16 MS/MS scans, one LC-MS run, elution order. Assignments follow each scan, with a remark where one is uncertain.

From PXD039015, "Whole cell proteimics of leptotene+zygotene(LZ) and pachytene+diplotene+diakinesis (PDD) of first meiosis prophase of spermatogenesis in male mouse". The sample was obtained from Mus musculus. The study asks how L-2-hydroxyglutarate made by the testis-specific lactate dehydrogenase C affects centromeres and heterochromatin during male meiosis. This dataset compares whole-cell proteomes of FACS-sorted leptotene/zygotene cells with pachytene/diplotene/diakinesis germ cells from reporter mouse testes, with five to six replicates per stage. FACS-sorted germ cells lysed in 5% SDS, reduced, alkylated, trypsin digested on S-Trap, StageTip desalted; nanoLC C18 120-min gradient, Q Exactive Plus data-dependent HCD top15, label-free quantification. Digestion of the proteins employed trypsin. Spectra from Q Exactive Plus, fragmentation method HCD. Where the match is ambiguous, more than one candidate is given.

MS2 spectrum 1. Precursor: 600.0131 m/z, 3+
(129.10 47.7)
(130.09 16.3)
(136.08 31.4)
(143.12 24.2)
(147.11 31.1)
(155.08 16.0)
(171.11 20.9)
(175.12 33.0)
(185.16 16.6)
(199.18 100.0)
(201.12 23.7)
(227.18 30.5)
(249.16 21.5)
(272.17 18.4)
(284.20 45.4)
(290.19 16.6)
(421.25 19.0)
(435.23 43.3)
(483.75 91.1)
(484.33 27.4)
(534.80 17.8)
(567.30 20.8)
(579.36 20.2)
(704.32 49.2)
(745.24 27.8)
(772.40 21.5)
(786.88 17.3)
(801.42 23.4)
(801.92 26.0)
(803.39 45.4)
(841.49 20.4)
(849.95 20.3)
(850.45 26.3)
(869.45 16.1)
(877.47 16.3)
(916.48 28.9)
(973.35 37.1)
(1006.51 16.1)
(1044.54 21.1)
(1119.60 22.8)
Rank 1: KTVLHVLESSQESVLK selected as M+1 (fairly high, 90%)
Mods: none
Calculated monoisotopic mass: 1796.0044 Da
Matched intensity: 16%
Residues whose order the peaks leave open: K1-H5, S9-L15
Labelled peaks: y1 = 147.11 | y8 = 877.47 | y9 = 1006.51 | y10 = 1119.60 | b5 = 579.36 | b5^2+ = 290.19 | y1-H2O = 129.10 | y1-NH3 = 130.09

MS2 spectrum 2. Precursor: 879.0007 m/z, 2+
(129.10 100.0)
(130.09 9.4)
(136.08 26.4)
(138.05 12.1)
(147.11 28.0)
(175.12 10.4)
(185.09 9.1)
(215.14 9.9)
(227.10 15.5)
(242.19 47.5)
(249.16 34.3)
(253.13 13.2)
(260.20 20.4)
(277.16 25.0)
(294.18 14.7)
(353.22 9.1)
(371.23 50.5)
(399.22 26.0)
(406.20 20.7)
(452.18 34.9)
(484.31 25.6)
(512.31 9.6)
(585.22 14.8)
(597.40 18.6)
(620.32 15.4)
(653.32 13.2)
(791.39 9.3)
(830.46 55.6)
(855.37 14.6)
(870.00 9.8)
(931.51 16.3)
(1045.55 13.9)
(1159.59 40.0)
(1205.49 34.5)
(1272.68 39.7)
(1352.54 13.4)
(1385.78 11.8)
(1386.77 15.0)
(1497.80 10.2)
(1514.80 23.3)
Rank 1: LKEIINNTPLGSSELK selected as M+1 (high, 99%)
Mods: none
Calculated monoisotopic mass: 1754.9778 Da
Matched intensity: 61%
Residues whose order the peaks leave open: L1-K2, P9-L10, G11-E14
Labelled peaks: y1 = 147.11 | y2 = 260.20 | y6 = 620.32 | y8 = 830.46 | y9 = 931.51 | y10 = 1045.55 | y11 = 1159.59 | y12 = 1272.68 | y13 = 1385.78 | y14 = 1514.80 | b2 = 242.19 | b3 = 371.23 | b4 = 484.31 | b5 = 597.40 | y1-H2O = 129.10 | y1-NH3 = 130.09 | y14-NH3 = 1497.80 | b3-H2O = 353.22 | precursor-NH3^2+ = 870.00 | y13 M+1 = 1386.77

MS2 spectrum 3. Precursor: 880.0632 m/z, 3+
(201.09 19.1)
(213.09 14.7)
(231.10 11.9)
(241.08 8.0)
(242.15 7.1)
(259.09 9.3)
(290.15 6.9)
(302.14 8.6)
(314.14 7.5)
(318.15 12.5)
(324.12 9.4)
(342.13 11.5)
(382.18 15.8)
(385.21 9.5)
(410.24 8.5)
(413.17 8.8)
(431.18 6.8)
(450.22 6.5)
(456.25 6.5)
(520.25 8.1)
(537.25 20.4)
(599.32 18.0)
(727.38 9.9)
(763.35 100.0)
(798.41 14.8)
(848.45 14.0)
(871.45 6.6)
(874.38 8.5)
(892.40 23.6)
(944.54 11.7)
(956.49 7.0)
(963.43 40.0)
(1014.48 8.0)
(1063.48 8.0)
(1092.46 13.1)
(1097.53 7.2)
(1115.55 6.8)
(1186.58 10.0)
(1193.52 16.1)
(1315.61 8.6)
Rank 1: GPYPALQASETAEETEAEPESSSEK selected as M+1 (high, 99%)
Mods: none
Calculated monoisotopic mass: 2636.1613 Da
Matched intensity: 82%
Residues whose order the peaks leave open: G1-Y3, P4-L6, S9-E10, P19-E20, S22-K25
Labelled peaks: y4 = 450.22 | y5 = 537.25 | y7 = 763.35 | y7^2+ = 382.18 | y8 = 892.40 | y9 = 963.43 | y10 = 1092.46 | y11 = 1193.52 | b3 = 318.15 | b6 = 599.32 | b7 = 727.38 | b8 = 798.41 | b10 = 1014.48 | b11 = 1115.55 | b12 = 1186.58 | b13 = 1315.61 | y8-H2O = 874.38 | b11-H2O = 1097.53 | a3 = 290.15 | internal AE = 201.09 | internal ET-H2O = 213.09 | internal ET = 231.10 | internal EE-H2O = 241.08 | internal LQ = 242.15 | internal EE = 259.09 | internal ETA = 302.14 | internal PES = 314.14 | internal PALQ = 410.24 | internal ETAE = 431.18

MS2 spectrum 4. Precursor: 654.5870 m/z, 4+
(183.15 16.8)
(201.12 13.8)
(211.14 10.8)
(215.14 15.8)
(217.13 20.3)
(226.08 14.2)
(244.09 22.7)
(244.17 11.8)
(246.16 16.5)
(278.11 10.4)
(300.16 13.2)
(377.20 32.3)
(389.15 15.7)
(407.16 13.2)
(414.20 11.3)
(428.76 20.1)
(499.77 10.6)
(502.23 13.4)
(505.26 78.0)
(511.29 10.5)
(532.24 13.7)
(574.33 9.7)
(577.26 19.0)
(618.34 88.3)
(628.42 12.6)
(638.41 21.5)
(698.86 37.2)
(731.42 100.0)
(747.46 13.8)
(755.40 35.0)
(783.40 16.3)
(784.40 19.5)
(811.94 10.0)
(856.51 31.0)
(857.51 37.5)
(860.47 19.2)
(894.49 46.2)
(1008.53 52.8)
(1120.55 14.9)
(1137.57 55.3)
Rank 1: ESPFSTSASPLLSGSQHFDIPPRR selected as M+2 (low, 60%)
Labelled peaks: y5 = 638.41 | y12^2+ = 698.86 | y13^2+ = 755.40 | y14^2+ = 811.94 | y15^2+ = 860.47

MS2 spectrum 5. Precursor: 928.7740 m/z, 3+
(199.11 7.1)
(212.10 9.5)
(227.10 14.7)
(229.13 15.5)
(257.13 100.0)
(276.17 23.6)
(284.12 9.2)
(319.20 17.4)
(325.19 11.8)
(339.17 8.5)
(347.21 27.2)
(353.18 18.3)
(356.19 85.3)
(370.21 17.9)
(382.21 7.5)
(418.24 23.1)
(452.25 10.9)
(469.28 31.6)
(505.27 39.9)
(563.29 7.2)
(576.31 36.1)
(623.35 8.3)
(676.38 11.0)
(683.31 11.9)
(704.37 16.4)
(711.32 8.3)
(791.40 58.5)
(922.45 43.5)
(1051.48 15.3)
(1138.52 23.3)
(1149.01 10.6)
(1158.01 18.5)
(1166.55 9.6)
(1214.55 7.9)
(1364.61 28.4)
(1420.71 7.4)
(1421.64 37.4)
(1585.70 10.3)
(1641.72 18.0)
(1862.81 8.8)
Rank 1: NAAVLPAVGEGYGYGPESEMSQASAATR selected as M+1 (high, 99%)
Mods: none
Calculated monoisotopic mass: 2782.2868 Da
Matched intensity: 83%
Residues whose order the peaks leave open: N1-A3, P6-Y12, G13-Y14, P16-E17, T27-R28
Labelled peaks: y2 = 276.17 | y3 = 347.21 | y4 = 418.24 | y5 = 505.27 | y6 = 576.31 | y7 = 704.37 | y8 = 791.40 | y9 = 922.45 | y10 = 1051.48 | y11 = 1138.52 | y13 = 1364.61 | y14 = 1421.64 | y14^2+ = 711.32 | y16 = 1641.72 | y23^2+ = 1158.01 | y24^2+ = 1214.55 | b3 = 257.13 | b4 = 356.19 | b5 = 469.28 | y23-H2O^2+ = 1149.01 | b4-NH3 = 339.17 | b5-NH3 = 452.25 | a3 = 229.13 | internal PE-CO = 199.11 | internal PE = 227.10 | internal GPE = 284.12 | internal PAVG = 325.19

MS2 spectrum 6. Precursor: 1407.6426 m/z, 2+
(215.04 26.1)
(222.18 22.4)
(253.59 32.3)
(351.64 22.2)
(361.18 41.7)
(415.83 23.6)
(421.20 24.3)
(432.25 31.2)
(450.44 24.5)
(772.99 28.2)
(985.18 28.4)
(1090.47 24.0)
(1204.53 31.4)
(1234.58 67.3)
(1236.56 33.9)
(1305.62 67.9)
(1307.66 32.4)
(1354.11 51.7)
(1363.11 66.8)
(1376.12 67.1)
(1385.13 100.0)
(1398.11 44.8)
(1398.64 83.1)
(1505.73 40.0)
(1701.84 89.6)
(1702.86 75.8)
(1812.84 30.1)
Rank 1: YDFWDQQEPVTVAPEVDTSSSPTSK selected as M+1 (very low, 30%) / YDFWDQQ(+0.98)EPVTVAPEVDTSSSPTSK (very low, 15%) / YDFWDQ(+0.98)QEPVTVAPEVDTSSSPTSK (very low, 15%)
Labelled peaks for the first candidate: y4 = 432.25 | y12 = 1234.58 | y13 = 1305.62 | y15 = 1505.73 | y17 = 1701.84 | precursor-H2O^2+ = 1398.11 | precursor-NH3^2+ = 1398.64

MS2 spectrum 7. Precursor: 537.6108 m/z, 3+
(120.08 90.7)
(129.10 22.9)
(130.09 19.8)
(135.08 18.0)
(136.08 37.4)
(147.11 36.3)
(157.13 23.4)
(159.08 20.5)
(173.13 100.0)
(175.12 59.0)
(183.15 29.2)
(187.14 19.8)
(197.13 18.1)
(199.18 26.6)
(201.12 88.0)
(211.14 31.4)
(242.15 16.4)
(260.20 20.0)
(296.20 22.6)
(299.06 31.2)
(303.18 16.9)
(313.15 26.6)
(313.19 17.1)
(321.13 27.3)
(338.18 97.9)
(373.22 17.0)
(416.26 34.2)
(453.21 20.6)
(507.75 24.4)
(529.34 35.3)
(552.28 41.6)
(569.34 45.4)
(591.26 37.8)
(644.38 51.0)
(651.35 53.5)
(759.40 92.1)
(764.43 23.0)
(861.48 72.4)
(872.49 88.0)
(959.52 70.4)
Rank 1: ASPSQFMPLVVDYR selected as M+1 (high, 99%)
Mods: none
Calculated monoisotopic mass: 1608.7970 Da
Matched intensity: 36%
Residues whose order the peaks leave open: A1-S2, P3-M7
Labelled peaks: y1 = 175.12 | y2 = 338.18 | y3 = 453.21 | y4 = 552.28 | y5 = 651.35 | y6 = 764.43 | y7 = 861.48 | b2 = 159.08 | internal PSQ = 313.15 | internal PSQFM = 591.26 | immonium F = 120.08 | immonium Y = 136.08

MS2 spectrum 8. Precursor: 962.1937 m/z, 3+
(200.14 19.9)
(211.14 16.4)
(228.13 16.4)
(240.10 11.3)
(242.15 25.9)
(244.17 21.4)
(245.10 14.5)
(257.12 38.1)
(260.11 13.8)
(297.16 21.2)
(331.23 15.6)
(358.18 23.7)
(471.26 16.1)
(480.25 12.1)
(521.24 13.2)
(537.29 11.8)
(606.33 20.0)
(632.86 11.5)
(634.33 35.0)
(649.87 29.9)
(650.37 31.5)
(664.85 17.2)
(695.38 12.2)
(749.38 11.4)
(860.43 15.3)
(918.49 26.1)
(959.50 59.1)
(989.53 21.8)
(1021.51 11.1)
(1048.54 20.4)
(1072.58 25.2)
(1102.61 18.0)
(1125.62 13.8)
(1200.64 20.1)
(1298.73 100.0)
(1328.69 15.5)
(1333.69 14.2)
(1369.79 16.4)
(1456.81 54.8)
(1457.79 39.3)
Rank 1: LPM(+15.99)LYPEVIQQVSAPVIASTTQEKPK selected as M+1 (medium, 70%) / PLM(+15.99)LYPEVIQQVSAPVIASTTQEKPK selected as M+1 (very low, 30%)
Labelled peaks for the first candidate: y2 = 244.17 | y8 = 918.49 | y9 = 989.53 | y10 = 1102.61 | y12 = 1298.73 | y12^2+ = 649.87 | y13 = 1369.79 | y14 = 1456.81 | y21^2+ = 1125.62 | b2 = 211.14 | b3 = 358.18 | b4 = 471.26 | b5 = 634.33 | b7 = 860.43 | b8 = 959.50 | b9 = 1072.58 | b10 = 1200.64 | b11 = 1328.69 | y4-H2O^2+ = 242.15 | a5 = 606.33 | internal QV-CO = 200.14 | internal QV = 228.13 | internal PM(+15.99) = 245.10 | internal QQ = 257.12 | internal PM(+15.99)LY = 521.24 | internal PEVIQQ = 695.38 | y12^2+ M+1 = 650.37

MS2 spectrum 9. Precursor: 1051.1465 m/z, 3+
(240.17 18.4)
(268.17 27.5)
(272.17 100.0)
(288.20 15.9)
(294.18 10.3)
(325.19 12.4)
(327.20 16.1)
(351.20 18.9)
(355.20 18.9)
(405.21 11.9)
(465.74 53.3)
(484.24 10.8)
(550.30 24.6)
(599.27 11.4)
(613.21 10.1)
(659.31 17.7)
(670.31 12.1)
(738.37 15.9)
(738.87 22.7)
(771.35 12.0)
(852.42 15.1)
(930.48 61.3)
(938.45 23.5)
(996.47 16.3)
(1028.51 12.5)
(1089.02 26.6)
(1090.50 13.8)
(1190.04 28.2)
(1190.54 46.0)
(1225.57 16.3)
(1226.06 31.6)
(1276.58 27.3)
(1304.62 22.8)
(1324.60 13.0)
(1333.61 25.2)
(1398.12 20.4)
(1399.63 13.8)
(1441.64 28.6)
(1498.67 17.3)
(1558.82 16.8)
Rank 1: GPLSEDTASDSVDGDLDSVMLDPERFEPR selected as M+2 (fairly high, 90%)
Mods: none
Calculated monoisotopic mass: 3148.4143 Da
Matched intensity: 69%
Residues whose order the peaks leave open: G1-L3, S9-D10, S11-D13, G14-D15, L16-D17, S18-D22, P23-E27, P28-R29
Labelled peaks: y2 = 272.17 | y7 = 930.48 | y7^2+ = 465.74 | y12^2+ = 738.37 | y14^2+ = 852.42 | y16^2+ = 938.45 | y19^2+ = 1089.02 | y21^2+ = 1190.04 | y22^2+ = 1225.57 | y24^2+ = 1333.61 | y25^2+ = 1398.12 | y26^2+ = 1441.64 | b3 = 268.17 | b4 = 355.20 | b5 = 484.24 | b6 = 599.27 | b8 = 771.35 | y24-H2O^2+ = 1324.60 | a3 = 240.17 | a4 = 327.20 | internal PERFE = 659.31 | y12^2+ M+1 = 738.87 | y21^2+ M+1 = 1190.54

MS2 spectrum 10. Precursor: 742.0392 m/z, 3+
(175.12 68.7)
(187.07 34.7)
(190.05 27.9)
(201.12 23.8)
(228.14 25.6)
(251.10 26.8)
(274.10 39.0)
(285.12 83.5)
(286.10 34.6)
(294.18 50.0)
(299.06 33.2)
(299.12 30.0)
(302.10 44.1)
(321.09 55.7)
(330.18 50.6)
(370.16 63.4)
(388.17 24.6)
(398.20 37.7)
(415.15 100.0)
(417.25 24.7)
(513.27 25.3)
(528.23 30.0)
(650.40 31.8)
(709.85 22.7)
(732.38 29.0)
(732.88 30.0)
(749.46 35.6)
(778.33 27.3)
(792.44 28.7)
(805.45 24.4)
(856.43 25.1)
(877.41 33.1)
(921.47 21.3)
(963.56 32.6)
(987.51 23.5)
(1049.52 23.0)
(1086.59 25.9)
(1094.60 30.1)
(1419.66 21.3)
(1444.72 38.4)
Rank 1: FSLYPPVPGQESSLQWAGMK selected as M+2 (low, 50%)
Labelled peaks: y13^2+ = 709.85 | y16^2+ = 856.43 | b3-H2O = 330.18

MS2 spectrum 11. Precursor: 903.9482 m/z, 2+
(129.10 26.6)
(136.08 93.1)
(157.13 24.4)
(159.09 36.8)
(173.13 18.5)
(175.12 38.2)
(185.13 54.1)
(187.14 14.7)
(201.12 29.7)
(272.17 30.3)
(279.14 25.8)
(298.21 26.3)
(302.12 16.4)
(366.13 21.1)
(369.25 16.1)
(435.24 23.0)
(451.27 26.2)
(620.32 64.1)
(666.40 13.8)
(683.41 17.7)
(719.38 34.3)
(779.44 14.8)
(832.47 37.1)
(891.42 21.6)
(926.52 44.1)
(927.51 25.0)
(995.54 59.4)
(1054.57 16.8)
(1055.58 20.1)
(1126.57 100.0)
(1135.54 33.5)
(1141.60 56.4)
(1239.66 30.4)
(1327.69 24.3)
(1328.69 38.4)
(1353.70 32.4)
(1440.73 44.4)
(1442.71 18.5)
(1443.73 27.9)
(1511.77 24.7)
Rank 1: LSYDWSQFNTLYLR selected as M+1 (high, 99%)
Mods: none
Calculated monoisotopic mass: 1804.8784 Da
Matched intensity: 38%
Residues whose order the peaks leave open: L1-S2, N9-L11, Y12-L13
Labelled peaks: y1 = 175.12 | y3 = 451.27 | y6 = 779.44 | y7 = 926.52 | y8 = 1054.57 | y9 = 1141.60 | y10 = 1327.69 | y11 = 1442.71 | b2 = 201.12 | a2 = 173.13 | internal SYD = 366.13 | immonium Y = 136.08 | immonium W = 159.09 | y8 M+1 = 1055.58 | y10 M+1 = 1328.69

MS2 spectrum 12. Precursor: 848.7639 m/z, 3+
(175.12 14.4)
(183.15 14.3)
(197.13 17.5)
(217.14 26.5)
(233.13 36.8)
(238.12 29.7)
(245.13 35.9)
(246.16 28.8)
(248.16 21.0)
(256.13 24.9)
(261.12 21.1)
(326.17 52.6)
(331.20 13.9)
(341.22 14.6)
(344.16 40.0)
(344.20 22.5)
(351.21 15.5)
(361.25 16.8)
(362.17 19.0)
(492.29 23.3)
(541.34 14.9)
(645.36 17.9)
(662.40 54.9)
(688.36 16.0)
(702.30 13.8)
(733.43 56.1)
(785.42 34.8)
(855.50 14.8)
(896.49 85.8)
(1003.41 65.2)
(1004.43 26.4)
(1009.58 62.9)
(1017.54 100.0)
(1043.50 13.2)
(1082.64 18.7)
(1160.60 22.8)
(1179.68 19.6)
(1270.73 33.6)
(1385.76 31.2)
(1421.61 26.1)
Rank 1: AVDGM(+15.99)QQEGAPYTGILYAGIMLTK selected as M+1 (fairly high, 90%)
Mods: oxidation on M5
Calculated monoisotopic mass: 2542.2447 Da
Matched intensity: 42%
Residues whose order the peaks leave open: A1-A10, P11-T13, G19-I20, T23-K24
Labelled peaks: y2 = 248.16 | y3 = 361.25 | y4 = 492.29 | y6 = 662.40 | y7 = 733.43 | y8 = 896.49 | y9 = 1009.58 | y11 = 1179.68 | b10 = 1003.41 | b14 = 1421.61 | y6-NH3 = 645.36 | internal PYT-H2O = 344.16 | internal PYT = 362.17

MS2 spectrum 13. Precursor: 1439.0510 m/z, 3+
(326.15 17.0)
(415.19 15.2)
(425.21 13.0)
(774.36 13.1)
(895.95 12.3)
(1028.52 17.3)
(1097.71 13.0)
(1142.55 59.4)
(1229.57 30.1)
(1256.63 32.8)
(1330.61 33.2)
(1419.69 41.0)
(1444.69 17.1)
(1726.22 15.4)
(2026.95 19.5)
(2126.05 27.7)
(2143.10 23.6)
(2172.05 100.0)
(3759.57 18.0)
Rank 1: GGHTNVVSYLLDYPNNVLSVPTTDVSQLTSPSQDESQVPR selected as M+1 (low, 55%)
Labelled peaks: y10 = 1142.55 | y11 = 1229.57 | y12 = 1330.61 | y20 = 2172.05 | b10 = 1028.52 | b12 = 1256.63 | b13 = 1419.69 | b20 = 2143.10 | b20-NH3 = 2126.05 | internal PNN = 326.15 | internal PTTD = 415.19 | internal PNNV = 425.21

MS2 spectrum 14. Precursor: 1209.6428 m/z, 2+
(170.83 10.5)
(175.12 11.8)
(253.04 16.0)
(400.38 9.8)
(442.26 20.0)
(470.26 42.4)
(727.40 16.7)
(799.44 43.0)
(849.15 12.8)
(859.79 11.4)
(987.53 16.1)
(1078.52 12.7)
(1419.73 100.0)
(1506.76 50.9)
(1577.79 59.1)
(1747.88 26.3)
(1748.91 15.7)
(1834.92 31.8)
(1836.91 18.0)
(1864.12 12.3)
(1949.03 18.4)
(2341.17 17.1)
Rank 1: DLLGAISGIASPYTASTPNINSVR selected as M+1 (fairly high, 90%)
Mods: none
Calculated monoisotopic mass: 2416.2598 Da
Matched intensity: 68%
Residues whose order the peaks leave open: D1-A5, S7-G8, P12-A15, S16-T17, P18-V23
Labelled peaks: y1 = 175.12 | y7 = 799.44 | y9 = 987.53 | y13 = 1419.73 | y14 = 1506.76 | y15 = 1577.79 | y18 = 1834.92 | b5 = 470.26 | b8 = 727.40 | a5 = 442.26

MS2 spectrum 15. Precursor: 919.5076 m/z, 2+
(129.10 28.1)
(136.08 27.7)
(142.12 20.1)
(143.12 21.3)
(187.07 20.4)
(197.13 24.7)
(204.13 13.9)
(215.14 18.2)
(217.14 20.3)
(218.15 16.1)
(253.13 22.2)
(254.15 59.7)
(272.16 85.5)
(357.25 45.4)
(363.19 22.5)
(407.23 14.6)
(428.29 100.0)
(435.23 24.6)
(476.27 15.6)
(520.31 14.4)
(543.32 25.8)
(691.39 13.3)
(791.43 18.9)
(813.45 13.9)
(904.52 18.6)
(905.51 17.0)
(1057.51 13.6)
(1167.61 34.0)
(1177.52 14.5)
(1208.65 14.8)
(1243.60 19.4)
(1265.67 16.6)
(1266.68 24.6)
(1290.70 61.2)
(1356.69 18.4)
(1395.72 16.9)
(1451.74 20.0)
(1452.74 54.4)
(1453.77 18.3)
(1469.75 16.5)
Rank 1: LTGIGEVDFLTFDPIAK selected as M+2 (fairly high, 90%)
Mods: none
Calculated monoisotopic mass: 1834.9717 Da
Matched intensity: 48%
Residues whose order the peaks leave open: L1-T2, G5-E6, V7-F9, T11-F12, P14-I15, A16-K17
Labelled peaks: y2 = 218.15 | y4 = 428.29 | y5 = 543.32 | y7 = 791.43 | y8 = 904.52 | y11 = 1265.67 | y13 = 1451.74 | b2 = 215.14 | b3 = 272.16 | y1-H2O = 129.10 | b2-H2O = 197.13 | b3-H2O = 254.15 | y11 M+1 = 1266.68 | y13 M+1 = 1452.74

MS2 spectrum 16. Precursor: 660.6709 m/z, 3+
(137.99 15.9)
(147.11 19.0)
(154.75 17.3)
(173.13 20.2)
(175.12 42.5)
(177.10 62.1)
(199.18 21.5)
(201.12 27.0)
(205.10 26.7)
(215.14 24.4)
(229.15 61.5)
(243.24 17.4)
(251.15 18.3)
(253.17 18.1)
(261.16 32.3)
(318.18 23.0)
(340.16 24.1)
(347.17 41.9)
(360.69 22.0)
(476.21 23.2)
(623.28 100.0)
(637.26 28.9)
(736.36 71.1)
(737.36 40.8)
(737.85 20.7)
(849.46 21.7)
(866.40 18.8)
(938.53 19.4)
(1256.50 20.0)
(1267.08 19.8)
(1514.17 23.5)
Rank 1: GFDPNQISVATLLFEGDR selected as M+1 (fairly high, 90%)
Mods: none
Calculated monoisotopic mass: 1977.9796 Da
Matched intensity: 53%
Residues whose order the peaks leave open: G1-F2, D3-L12, G16-D17
Labelled peaks: y1 = 175.12 | y3 = 347.17 | y4 = 476.21 | y5 = 623.28 | y6 = 736.36 | b2 = 205.10 | a2 = 177.10 | internal IS-CO = 173.13 | internal IS = 201.12 | internal TL = 215.14 | internal LF = 261.16 | internal PNQ = 340.16